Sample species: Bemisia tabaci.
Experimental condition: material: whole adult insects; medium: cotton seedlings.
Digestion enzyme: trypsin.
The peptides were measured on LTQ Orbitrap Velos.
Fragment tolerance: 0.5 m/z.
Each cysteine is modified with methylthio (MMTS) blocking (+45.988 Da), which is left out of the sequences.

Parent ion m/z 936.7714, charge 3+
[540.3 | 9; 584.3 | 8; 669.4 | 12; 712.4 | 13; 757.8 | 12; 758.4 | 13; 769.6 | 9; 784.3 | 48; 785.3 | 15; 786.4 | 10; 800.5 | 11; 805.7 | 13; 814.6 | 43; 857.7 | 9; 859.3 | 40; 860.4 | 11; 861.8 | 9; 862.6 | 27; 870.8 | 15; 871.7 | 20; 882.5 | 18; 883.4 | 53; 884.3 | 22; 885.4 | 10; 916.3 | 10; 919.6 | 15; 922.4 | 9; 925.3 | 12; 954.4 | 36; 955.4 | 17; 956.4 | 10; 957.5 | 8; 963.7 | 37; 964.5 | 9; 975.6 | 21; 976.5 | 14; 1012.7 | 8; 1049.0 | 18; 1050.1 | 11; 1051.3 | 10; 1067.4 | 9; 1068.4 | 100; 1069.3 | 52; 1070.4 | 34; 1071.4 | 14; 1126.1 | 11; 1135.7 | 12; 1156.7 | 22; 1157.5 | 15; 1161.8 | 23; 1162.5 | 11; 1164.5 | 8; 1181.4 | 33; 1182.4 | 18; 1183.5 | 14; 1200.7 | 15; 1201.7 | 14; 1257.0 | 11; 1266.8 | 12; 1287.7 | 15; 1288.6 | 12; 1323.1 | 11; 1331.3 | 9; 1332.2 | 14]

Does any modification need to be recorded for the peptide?
Yes. What should be reported: oxidation on M21 and oxidation on M22.

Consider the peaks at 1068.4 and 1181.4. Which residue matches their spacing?
A gap of 113.0 fits leucine or isoleucine (L/I), residue mass 113.1.

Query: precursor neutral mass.
First m/z − 1.00728, then × 3: 2807.292 Da.

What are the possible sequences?
AYDFSKFPSLNEDLINAVDEM[Oxidation]M[Oxidation]VK (99%)

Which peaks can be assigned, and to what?
- y4, 540.3
- y5, 669.4
- b13 2+, 757.8
- y6, 784.3
- y6 iso1, 785.3
- b14 2+, 814.6
- b7, 859.3
- b7 iso1, 860.4
- y7, 883.4
- y7 iso1, 884.3
- y8, 954.4
- y8 iso1, 955.4
- b17 2+, 963.7
- y17 2+, 975.6
- y18 2+, 1049.0
- y9, 1068.4
- y9 iso1, 1069.3
- b20-H2O 2+, 1126.1
- y20 2+, 1156.7
- y10-NH3, 1164.5
- y10, 1181.4
- y10 iso1, 1182.4
- y22 2+, 1287.7